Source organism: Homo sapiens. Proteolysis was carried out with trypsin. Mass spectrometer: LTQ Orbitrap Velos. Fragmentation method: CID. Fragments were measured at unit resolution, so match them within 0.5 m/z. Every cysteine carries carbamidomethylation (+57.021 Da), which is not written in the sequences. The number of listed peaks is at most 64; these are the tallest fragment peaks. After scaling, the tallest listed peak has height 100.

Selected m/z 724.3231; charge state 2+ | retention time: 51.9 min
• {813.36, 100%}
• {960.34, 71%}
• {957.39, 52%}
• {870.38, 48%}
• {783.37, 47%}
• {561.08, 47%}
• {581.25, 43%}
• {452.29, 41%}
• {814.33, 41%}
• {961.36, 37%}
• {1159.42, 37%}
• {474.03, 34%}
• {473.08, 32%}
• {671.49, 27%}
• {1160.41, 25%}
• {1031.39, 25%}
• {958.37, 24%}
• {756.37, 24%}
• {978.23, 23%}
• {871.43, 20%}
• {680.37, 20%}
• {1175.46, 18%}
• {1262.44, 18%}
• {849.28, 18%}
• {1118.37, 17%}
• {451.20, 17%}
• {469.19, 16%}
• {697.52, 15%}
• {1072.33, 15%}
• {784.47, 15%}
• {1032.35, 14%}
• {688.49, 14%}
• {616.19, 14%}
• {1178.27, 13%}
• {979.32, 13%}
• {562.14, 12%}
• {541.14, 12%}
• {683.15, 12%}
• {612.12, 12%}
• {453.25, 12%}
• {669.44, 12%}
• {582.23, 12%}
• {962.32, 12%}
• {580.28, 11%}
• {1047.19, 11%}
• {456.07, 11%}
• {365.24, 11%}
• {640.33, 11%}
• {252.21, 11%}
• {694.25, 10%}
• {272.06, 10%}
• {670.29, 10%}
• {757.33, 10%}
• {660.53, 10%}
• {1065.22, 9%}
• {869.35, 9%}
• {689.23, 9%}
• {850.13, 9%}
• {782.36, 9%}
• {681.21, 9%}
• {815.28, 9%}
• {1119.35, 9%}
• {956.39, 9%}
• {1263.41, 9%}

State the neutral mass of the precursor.
From (m/z − 1.00728) × 2 we get 1446.632 Da.

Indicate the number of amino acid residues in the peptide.
The peptide is 13 residues long.

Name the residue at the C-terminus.
K, lysine.

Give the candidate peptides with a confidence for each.
QCSDSSAMESLTK(+4)
Est. probability: 99%
Could also be: none in contention

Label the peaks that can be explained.
252.21 -> y(2), 365.24 -> y(3), 452.29 -> y(4), 581.25 -> y(5), 783.37 -> y(7), 870.38 -> y(8), 957.39 -> y(9), 1072.33 -> y(10), 1159.42 -> y(11), 580.28 -> y(11)++, 272.06 -> b(2)-NH3, 473.08 -> b(4)-H2O, 474.03 -> b(4)-NH3, 561.08 -> b(5)-NH3, 849.28 -> b(8)-H2O, 978.23 -> b(9)-H2O, 1065.22 -> b(10)-H2O, 453.25 -> y(4) iso1, 562.14 -> b(5)-NH3 iso1, 582.23 -> y(5) iso1, 784.47 -> y(7) iso1, 850.13 -> b(8)-H2O iso1, 871.43 -> y(8) iso1, 958.37 -> y(9) iso1, 979.32 -> b(9)-H2O iso1, 1160.41 -> y(11) iso1

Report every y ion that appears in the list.
y2, y3, y4, y5, y7, y8, y9, y10 and y11.